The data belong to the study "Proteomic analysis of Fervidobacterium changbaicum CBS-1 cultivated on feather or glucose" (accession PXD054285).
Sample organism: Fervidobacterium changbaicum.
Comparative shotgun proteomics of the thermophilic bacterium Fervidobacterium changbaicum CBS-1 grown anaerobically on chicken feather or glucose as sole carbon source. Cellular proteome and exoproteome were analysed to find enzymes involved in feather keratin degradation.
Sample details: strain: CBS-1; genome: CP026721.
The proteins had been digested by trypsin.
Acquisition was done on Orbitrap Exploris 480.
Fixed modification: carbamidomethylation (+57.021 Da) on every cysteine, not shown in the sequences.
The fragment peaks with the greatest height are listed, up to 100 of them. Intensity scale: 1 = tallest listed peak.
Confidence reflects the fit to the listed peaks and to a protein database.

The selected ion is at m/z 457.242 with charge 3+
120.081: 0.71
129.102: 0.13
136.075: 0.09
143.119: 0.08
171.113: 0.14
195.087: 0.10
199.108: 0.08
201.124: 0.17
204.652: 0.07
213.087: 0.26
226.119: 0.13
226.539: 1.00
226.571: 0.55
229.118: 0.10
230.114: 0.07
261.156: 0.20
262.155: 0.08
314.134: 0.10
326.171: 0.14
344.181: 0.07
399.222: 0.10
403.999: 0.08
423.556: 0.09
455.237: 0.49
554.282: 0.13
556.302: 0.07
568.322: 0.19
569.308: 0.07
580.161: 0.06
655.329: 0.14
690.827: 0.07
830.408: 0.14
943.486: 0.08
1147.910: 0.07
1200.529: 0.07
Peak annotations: {"261.156": "y2 +NK", "455.237": "y4 +GH", "568.322": "y5 +L", "830.408": "y7 +DF", "423.556": "y11^3", "199.108": "b2 +TP", "314.134": "b3 +D", "655.329": "b6 +ILD", "129.102": "y1-H2O", "171.113": "a2", "326.171": "internal PDI", "554.282": "internal PDILD", "120.081": "imm F"}
Proposed peptides: {"TPDILDFLGHNK": "near certain"}
Modifications: none
Bond coverage: 8 of 11